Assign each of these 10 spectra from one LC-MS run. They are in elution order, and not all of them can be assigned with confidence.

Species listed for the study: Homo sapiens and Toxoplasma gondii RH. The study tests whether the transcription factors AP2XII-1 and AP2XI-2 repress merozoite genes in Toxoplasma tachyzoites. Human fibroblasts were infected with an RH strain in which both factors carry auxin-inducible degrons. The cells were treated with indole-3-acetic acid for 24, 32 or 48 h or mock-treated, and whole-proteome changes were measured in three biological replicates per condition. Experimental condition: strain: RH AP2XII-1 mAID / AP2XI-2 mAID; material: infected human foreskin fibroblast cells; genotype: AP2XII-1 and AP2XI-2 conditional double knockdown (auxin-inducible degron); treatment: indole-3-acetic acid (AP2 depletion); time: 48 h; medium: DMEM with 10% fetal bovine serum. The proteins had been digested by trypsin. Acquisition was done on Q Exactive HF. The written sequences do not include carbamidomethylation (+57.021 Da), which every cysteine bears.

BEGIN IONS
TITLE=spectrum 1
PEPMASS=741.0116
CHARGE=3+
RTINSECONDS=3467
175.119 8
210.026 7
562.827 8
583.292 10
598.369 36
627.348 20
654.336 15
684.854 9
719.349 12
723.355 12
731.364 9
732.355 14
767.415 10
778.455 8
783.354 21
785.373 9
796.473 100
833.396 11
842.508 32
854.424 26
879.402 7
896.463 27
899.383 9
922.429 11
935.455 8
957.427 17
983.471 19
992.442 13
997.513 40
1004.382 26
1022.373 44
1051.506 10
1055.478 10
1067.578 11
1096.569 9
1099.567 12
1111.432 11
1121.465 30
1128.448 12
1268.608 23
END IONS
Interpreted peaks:
y1 +R	175.119
y6	598.369
y8 +PT	796.473
y11 +SDT	1099.567
b11	1022.373
b12 +V	1121.465
y8-H2O	778.455
b11-H2O	1004.382
Likeliest peptide: EEDGPHGDGAGVSDTPTPAALAR with an M+1 precursor [weak, 60%]; or another sequence or form [weak, 40%]

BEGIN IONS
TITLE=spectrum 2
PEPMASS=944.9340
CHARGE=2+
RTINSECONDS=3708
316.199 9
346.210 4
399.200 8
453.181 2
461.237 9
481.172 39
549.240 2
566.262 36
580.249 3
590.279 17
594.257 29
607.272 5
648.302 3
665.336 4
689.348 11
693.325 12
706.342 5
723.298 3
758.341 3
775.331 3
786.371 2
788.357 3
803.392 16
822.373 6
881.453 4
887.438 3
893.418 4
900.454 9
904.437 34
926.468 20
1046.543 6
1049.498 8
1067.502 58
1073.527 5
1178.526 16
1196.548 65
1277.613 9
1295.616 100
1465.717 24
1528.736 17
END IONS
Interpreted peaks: no ion series assigned
Likeliest peptide: no peptide assigned

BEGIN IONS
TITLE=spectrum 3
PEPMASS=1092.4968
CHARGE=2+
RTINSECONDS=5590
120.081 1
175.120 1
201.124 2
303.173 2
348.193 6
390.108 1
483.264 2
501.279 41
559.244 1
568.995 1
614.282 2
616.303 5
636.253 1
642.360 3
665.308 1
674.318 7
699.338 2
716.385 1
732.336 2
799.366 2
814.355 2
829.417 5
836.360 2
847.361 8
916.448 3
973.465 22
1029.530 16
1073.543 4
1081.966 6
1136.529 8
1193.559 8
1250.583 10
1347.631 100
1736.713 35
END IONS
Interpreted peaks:
y1 +R	175.120
y2 +Q	303.173
y4 +PT	501.279
y5 +D	616.303
y8 +GGV	829.417
y9 +S	916.448
y10 +G	973.465
y11 +Y	1136.529
y12 +G	1193.559
y13 +G	1250.583
y14 +P	1347.631
y14(2+)	674.318
y18	1736.713
b2 +SL	201.124
b3 +F	348.193
b8	836.360
y4-H2O	483.264
y14-H2O(2+)	665.308
internal N[+0.9840]GGC	390.108
Imm-F	120.081
Likeliest peptide: SLFVN[+0.9840]GGCPGGYGSGGVDPTQR with an M+1 precursor [strong, 90%]
Modifications: deamidation on N5; Molecular formula: C92H139N27O33S; Calculated mass: 2181.9749 Da; Backbone bonds with an ion: 14 of 21

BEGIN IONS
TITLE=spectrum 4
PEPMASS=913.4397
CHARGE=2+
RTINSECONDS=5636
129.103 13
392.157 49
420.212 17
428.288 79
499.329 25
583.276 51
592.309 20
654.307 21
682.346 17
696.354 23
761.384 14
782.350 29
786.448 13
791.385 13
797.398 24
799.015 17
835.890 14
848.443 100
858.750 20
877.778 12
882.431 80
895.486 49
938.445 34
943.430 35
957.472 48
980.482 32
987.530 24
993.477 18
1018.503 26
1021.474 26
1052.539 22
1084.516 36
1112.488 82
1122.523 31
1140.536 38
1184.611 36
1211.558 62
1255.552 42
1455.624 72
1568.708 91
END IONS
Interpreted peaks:
y4	420.212
y5 +Y	583.276
y6 +I	696.354
y7 +W	882.431
y9 +EE	1140.536
y10 +D	1255.552
y12 +EA	1455.624
y13 +L	1568.708
b8	943.430
y1-H2O	129.103
y8-H2O	993.477
y9-H2O	1122.523
b9-NH3	1112.488
Likeliest peptide: KQLEADEEWIYDSAK with an M+1 precursor [very strong, 99%]
Modifications: none; Molecular formula: C81H121N19O29; Calculated mass: 1823.8578 Da; Backbone bonds with an ion: 8 of 14; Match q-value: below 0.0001; From protein: DnaK family protein (BN1205_067845, V4ZFG5); Protein positions: 744-758

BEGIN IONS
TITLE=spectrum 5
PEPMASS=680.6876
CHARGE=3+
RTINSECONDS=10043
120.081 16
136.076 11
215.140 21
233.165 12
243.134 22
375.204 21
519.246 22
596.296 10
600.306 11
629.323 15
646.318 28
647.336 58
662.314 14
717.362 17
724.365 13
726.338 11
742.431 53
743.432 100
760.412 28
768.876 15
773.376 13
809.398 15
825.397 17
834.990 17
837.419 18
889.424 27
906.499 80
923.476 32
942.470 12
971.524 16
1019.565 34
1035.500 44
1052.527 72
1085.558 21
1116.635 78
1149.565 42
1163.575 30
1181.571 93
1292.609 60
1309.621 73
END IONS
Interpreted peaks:
y4	519.246
y5 +K	647.336
y6 +I	760.412
y7 +Y	923.476
y8 +E	1052.527
y9 +E	1181.571
y10 +Q	1309.621
y12(2+) +NI	768.876
b2 +LE	243.134
y5-H2O	629.323
y8-NH3	1035.500
y9-H2O	1163.575
y10-NH3	1292.609
y10-H2O(2+)	646.318
b5-NH3	600.306
b13-H2O(2+)	809.398
a2	215.140
internal FLN	375.204
Imm-F	120.081
Imm-Y	136.076
Likeliest peptide: LEFLNIQEEYIKDEQK with an M+1 precursor [very strong, 99%]
Modifications: none; Molecular formula: C92H143N21O31; Calculated mass: 2038.0259 Da; Backbone bonds with an ion: 9 of 15; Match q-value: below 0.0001

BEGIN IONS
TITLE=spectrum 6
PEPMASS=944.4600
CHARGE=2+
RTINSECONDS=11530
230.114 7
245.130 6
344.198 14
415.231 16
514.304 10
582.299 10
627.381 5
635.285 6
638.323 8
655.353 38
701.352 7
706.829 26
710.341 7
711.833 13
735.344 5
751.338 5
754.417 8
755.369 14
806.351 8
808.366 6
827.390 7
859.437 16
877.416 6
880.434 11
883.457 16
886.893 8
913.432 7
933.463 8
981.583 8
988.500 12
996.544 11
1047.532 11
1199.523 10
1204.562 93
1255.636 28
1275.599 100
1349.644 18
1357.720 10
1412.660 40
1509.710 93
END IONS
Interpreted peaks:
y6	859.437
y7 +E	988.500
y9 +SE	1204.562
y10 +A	1275.599
y11 +H	1412.660
y11(2+)	706.829
y12 +P	1509.710
y12(2+)	755.369
b2 +TQ	230.114
b7-H2O	751.338
internal FP	245.130
Likeliest peptide: TQFPHASEEFFNYLR with an M+2 precursor [strong, 90%]
Modifications: none; Molecular formula: C88H120N22O25; Calculated mass: 1884.8795 Da; Backbone bonds with an ion: 7 of 14; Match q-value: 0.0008; From protein: Nicotinate phosphoribosyltransferase (BN1205_039850, B6KP60); Protein positions: 106-120

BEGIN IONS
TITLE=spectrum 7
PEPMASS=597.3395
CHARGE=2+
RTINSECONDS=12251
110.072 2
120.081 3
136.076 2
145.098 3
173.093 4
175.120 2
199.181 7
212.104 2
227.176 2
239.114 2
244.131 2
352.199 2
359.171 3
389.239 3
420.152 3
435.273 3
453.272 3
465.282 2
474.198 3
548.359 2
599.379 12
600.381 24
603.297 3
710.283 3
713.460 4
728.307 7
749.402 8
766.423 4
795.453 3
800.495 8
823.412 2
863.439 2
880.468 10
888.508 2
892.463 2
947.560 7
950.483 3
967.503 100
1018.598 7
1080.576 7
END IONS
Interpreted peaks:
y1 +R	175.120
y3 +FL	435.273
y4 +I	548.359
y5 +W[+31.9898]	766.423
y6 +N	880.468
y7 +S	967.503
y8 +I	1080.576
b2 +LI	227.176
y5-NH3	749.402
y6-NH3	863.439
y7-NH3	950.483
a2	199.181
internal SNW[+31.9898]	420.152
Imm-F	120.081
Likeliest peptide: LISNW[+31.9898]IFLR [strong, 90%]
Modifications: dioxidation on W5; Molecular formula: C57H88N14O14; Calculated mass: 1192.6604 Da; Backbone bonds with an ion: 7 of 8; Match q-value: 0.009; From protein: P-type Ca(2+) transporter (BN1205_025160, B6KJD0); Protein positions: 894-902

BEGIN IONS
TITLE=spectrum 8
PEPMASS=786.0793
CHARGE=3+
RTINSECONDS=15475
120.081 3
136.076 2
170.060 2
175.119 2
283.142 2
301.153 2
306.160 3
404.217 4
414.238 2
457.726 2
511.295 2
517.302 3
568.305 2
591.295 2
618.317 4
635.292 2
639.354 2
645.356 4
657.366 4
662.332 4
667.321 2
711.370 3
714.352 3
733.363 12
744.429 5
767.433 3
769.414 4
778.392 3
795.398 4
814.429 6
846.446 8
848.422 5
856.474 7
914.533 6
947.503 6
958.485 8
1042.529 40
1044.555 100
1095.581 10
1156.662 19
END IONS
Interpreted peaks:
y1 +R	175.119
y2 +M	306.160
y5 +GLD	591.295
y6 +A	662.332
y7 +A	733.363
y8 +I	846.446
y9 +T	947.503
y10 +P	1044.555
y13(2+) +VAV	657.366
b6	714.352
Likeliest peptide: WTVQQAAEAGVAVPTIAAGLDMR with an M+1 precursor [strong, 90%]
Modifications: none; Molecular formula: C103H167N29O32S; Calculated mass: 2354.2053 Da; Backbone bonds with an ion: 10 of 22; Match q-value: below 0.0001; From protein: 6-phosphogluconate dehydrogenase, decarboxylating (BN1205_069740, B9Q3G7); Protein positions: 285-307

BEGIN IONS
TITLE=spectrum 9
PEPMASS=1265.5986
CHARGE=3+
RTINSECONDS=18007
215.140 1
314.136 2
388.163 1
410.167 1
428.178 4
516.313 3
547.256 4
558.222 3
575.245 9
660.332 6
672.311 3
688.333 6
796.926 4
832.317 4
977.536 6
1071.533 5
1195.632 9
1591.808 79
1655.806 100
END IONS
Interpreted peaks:
y4	516.313
y8	977.536
y10 +AM[+15.9949]	1195.632
y14	1655.806
y14-CH4SO	1591.808
a2	215.140
internal PDT	314.136
internal CQV	388.163
internal PDTN	428.178
internal PDTNF	575.245
internal PDTNFI	688.333
Likeliest peptide: LEPDTNFIFETSEDCQVLPTFDAM[+15.9949]GFKEDLLR with an M+1 precursor [weak, 55%]; or another sequence or form [weak, 45%]

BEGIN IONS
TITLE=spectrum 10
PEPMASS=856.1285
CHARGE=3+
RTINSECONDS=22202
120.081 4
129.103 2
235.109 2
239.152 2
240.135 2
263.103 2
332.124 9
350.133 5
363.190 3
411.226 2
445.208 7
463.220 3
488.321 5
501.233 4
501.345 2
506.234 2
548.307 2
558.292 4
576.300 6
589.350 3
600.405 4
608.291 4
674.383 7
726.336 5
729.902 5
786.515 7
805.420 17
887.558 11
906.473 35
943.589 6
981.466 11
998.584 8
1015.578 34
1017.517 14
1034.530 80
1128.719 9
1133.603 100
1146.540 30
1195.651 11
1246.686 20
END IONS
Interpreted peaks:
y4	501.345
y5 +V	600.405
y7 +SV	786.515
y8 +T	887.558
y10 +LQ	1128.719
y23(2+)	1246.686
b5	501.233
b11	1146.540
y1-H2O	129.103
y9-NH3	998.584
b10-H2O	981.466
Imm-F	120.081
Likeliest peptide: ATAQEKPDASFFAALQTSVVQLLK with an M+3 precursor [moderate, 75%]; or ATAQEKPDASFFAALQ[+0.9840]TSVVQLLK with an M+2 precursor [very weak, 10%]
The extra dalton could be deamidation or an isotope peak.
From protein: Tyrosine kinase-like (TKL) protein (BN1205_042170, V5AXL6); Protein positions: 176-199